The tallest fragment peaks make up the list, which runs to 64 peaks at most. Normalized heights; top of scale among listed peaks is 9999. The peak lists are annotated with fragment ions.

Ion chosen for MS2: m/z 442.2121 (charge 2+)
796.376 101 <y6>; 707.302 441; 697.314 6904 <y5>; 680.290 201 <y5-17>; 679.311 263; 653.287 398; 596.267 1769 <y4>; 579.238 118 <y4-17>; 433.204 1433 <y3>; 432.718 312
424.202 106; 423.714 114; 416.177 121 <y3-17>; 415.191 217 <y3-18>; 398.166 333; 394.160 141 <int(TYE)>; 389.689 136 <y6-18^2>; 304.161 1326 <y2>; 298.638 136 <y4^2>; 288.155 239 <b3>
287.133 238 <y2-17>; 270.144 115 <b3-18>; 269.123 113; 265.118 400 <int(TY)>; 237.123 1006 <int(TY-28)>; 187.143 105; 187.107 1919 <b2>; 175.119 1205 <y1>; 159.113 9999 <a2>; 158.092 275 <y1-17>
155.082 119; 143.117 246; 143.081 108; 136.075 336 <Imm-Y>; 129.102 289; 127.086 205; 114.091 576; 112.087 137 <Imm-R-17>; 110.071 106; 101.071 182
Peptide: SVTYEER - 99%
Mods: none
Formula: C37H58N10O15
Cleavages seen: 6 of 6

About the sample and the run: Protease used: trypsin. Source instrument: Orbitrap Exploris 480.